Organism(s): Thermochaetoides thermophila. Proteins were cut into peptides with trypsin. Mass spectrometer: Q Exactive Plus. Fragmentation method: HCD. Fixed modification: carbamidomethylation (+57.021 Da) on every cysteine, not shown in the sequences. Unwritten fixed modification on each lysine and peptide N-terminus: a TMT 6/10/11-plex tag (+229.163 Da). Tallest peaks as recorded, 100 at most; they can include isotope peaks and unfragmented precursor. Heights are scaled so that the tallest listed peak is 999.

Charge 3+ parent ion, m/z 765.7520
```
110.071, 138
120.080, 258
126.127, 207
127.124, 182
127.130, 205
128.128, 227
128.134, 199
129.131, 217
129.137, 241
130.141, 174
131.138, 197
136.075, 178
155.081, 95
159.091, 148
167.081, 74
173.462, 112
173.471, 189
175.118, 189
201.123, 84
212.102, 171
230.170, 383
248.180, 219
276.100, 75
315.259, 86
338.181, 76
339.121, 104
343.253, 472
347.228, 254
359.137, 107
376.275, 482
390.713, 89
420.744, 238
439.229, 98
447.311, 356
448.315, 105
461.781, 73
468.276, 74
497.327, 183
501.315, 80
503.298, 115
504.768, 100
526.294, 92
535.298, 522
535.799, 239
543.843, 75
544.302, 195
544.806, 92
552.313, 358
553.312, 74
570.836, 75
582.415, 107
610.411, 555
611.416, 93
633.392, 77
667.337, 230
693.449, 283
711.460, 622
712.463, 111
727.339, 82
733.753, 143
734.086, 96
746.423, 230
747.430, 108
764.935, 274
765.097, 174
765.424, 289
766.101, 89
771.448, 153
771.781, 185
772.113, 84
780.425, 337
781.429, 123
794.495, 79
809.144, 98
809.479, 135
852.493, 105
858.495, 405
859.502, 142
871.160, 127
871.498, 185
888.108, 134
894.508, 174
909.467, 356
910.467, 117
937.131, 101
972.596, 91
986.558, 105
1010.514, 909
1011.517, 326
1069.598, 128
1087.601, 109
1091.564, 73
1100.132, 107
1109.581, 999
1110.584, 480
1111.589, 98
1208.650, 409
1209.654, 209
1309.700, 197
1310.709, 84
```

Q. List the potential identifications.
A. LPGLTM[+15.9949]QTVVTELDLTYR
Conf.: firm

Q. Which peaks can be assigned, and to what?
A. 1109.581 y9; 1010.514 y8; 711.460 b5; 610.411 b4; 1110.584 y9 13C; 343.253 b1; 1208.650 y10; 858.495 b6; 230.170 cleaved tag; 552.313 y4; 909.467 y7; 780.425 y6; 1011.517 y8 13C; 693.449 b5-H2O; 129.137 reporter; 667.337 y5; 128.128 reporter; 129.131 reporter; 1209.654 y10 13C; 126.127 reporter; 127.130 reporter; 128.134 reporter; 131.138 reporter; 1309.700 y11; 175.118 y1; 497.327 b3; 127.124 reporter; 136.075 imm(Y); 130.141 reporter; 859.502 b6 13C; 1069.598 b8-H2O; 781.429 y6 13C; 910.467 y7 13C; 712.463 b5 13C; 1087.601 b8; 582.415 a4; 986.558 b7; 439.229 y3; 1111.589 y9 13C2; 155.081 internal PG; 611.416 b4 13C; 390.713 y6(2+); 315.259 a1; 1310.709 y11 13C; 201.123 internal TV; 794.495 b6-CH4SO; 338.181 y2; 276.100 internal M[+15.9949]Q; 553.312 y4 13C; 1091.564 y9-H2O

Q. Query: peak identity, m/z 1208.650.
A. The peak at m/z 1208.650 is y10: the last 10 residues (VVTELDLTYR), charge 1+.

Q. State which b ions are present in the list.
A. b1, b3, b4, b5, b6, b7 and b8.